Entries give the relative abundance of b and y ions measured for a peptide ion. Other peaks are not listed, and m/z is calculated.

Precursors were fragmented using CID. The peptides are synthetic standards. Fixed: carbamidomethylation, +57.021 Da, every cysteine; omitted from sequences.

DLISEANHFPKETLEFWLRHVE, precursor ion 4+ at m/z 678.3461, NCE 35
(229.118,3) "b2"
(342.202,1) "b3"
(493.764,3) "y7++"
(540.289,2) "y4"
(610.989,2) "y14+++"
(653.373,2) "y5"
(694.690,2) "y16+++"
(718.369,9) "y17+++"
(741.865,6) "b13++"
(776.399,2) "b19+++"
(790.394,100) "y19+++"
(828.089,76) "y20+++"
(839.452,1) "y6"
(842.446,3) "y13++"
(855.108,1) "b21+++"
(915.981,1) "y14++"
(936.462,1) "b16++"

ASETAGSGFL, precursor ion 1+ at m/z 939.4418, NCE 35
(336.192,8) "y3"
(423.224,2) "y4"
(460.204,5) "b5"
(480.245,14) "y5"
(517.225,4) "b6"
(551.282,15) "y6"
(604.257,11) "b7"
(652.330,14) "y7"
(661.279,13) "b8"
(781.373,5) "y8"
(808.347,100) "b9"
(868.405,1) "y9"

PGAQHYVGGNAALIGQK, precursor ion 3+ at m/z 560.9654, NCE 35
(226.119,13) "b3"
(246.122,5) "b5++"
(275.171,3) "y2"
(279.684,3) "y5++"
(315.203,6) "y6++"
(327.653,49) "b6++"
(332.193,32) "y3"
(350.721,4) "y7++"
(354.177,14) "b4"
(377.188,39) "b7++"
(405.698,12) "b8++"
(407.743,4) "y8++"
(434.209,10) "b9++"
(436.253,5) "y9++"
(445.277,37) "y4"
(464.764,7) "y10++"
(491.236,100) "b5"
(514.298,48) "y11++"
(526.749,58) "b11++"
(595.830,4) "y12++"
(618.810,40) "b13++"
(629.398,74) "y6"
(654.299,37) "b6"
(664.359,19) "y13++"
(675.352,22) "b14++"
(700.435,37) "y7"
(703.862,19) "b15++"
(728.389,16) "y14++"
(753.368,18) "b7"
(763.907,13) "y15++"
(767.892,37) "b16++"
(792.418,31) "y16++"
(810.389,7) "b8"
(814.478,13) "y8"
(867.411,7) "b9"
(871.500,13) "y9"
(928.521,69) "y10"
(981.454,4) "b10"
(1027.589,13) "y11"
(1052.491,1) "b11"
(1123.528,2) "b12"
(1190.653,2) "y12"

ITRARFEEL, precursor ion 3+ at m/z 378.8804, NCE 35
(132.102,13) "y1"
(299.693,4) "b5++"
(437.748,26) "b7++"
(460.751,4) "y7++"
(502.270,100) "b8++"
(511.275,22) "y8++"

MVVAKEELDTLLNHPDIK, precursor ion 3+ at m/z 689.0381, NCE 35
(231.116,4) "b2"
(260.197,16) "y2"
(330.185,3) "b3"
(375.224,1) "y3"
(401.222,3) "b4"
(472.277,12) "y4"
(475.277,2) "y8++"
(508.260,2) "b9++"
(525.801,8) "y9++"
(529.317,3) "b5"
(558.784,5) "b10++"
(583.314,3) "y10++"
(609.336,6) "y5"
(615.326,3) "b11++"
(639.856,5) "y11++"
(658.359,12) "b6"
(671.868,15) "b12++"
(704.378,1) "y12++"
(723.378,10) "y6"
(768.899,8) "y13++"
(787.402,3) "b7"
(797.419,11) "b14++"
(832.946,9) "y14++"
(836.462,9) "y7"
(845.945,3) "b15++"
(868.465,14) "y15++"
(900.486,4) "b8"
(903.459,100) "b16++"
(917.999,31) "y16++"
(949.547,3) "y8"
(960.001,5) "b17++"
(967.533,5) "y17++"
(1015.513,6) "b9"
(1050.594,2) "y9"
(1116.561,5) "b10"
(1229.645,3) "b11"
(1342.729,1) "b12"

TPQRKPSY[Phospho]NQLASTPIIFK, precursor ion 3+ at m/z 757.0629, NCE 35
(242.137,1) "b4++"
(260.678,3) "y4++"
(294.181,11) "y2"
(309.205,3) "y5++"
(327.166,3) "b3"
(354.711,2) "b6++"
(359.729,2) "y6++"
(398.227,2) "b7++"
(407.265,8) "y3"
(438.763,1) "y8++"
(483.267,9) "b4"
(495.305,6) "y9++"
(520.349,12) "y4"
(559.334,3) "y10++"
(576.763,9) "b9++"
(611.362,23) "b5"
(616.356,8) "y11++"
(617.402,25) "y5"
(640.793,44) "b10++"
(697.335,80) "b11++"
(708.415,10) "b6"
(718.450,30) "y6"
(732.853,63) "b12++"
(737.871,7) "y12++"
(776.369,11) "b13++"
(781.387,3) "y13++"
(795.447,2) "b7"
(805.482,55) "y7"
(826.893,11) "b14++"
(829.913,22) "y14++"
(875.420,5) "b15++"
(876.519,100) "y8"
(893.961,6) "y15++"
(931.962,21) "b16++"
(972.011,8) "y16++"
(988.504,33) "b17++"
(989.603,51) "y9"
(1036.040,2) "y17++"
(1038.477,5) "b8"
(1062.038,18) "b18++"
(1084.567,2) "y18++"
(1117.662,4) "y10"
(1152.520,5) "b9"
(1231.704,5) "y11"
(1280.578,2) "b10"
(1464.699,1) "b12"
(1474.734,1) "y12"

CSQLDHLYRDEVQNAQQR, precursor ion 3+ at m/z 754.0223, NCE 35
(248.070,2) "b2"
(303.178,4) "y2"
(372.691,1) "y6++"
(376.129,13) "b3"
(422.225,1) "y7++"
(431.236,5) "y3"
(489.213,10) "b4"
(502.273,12) "y4"
(587.277,9) "b9++"
(604.240,7) "b5"
(616.316,21) "y5"
(622.311,22) "y10++"
(644.791,21) "b10++"
(703.842,52) "y11++"
(709.312,27) "b11++"
(741.298,6) "b6"
(744.375,43) "y6"
(758.846,2) "b12++"
(760.384,6) "y12++"
(822.875,6) "b13++"
(828.914,100) "y13++"
(843.443,17) "y7"
(854.383,12) "b7"
(879.897,7) "b14++"
(886.427,67) "y14++"
(915.415,6) "b15++"
(942.969,27) "y15++"
(972.486,12) "y8"
(979.445,5) "b16++"
(1006.998,27) "y16++"
(1017.446,6) "b8"
(1043.474,4) "b17++"
(1050.515,11) "y17++"
(1087.513,6) "y9"

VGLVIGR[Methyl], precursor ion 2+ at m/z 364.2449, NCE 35
(157.097,14) "b2"
(189.135,7) "y1"
(246.156,39) "y2"
(270.181,73) "b3"
(286.200,46) "y5++"
(314.711,1) "y6++"
(359.240,100) "y3"
(369.250,6) "b4"
(458.309,88) "y4"
(482.334,26) "b5"
(539.355,2) "b6"
(571.393,32) "y5"
(628.414,23) "y6"

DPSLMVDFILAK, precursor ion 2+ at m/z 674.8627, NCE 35
(218.150,14) "y2"
(300.119,15) "b3"
(331.234,21) "y3"
(353.710,4) "y6++"
(403.245,6) "y7++"
(413.203,32) "b4"
(444.318,11) "y4"
(468.765,2) "y8++"
(525.307,10) "y9++"
(544.244,75) "b5"
(568.823,8) "y10++"
(591.386,16) "y5"
(617.349,44) "y11++"
(643.312,92) "b6"
(706.413,58) "y6"
(758.339,12) "b7"
(805.482,100) "y7"
(905.407,15) "b8"
(936.522,61) "y8"
(1018.491,16) "b9"
(1049.606,12) "y9"
(1131.575,11) "b10"
(1202.613,9) "b11"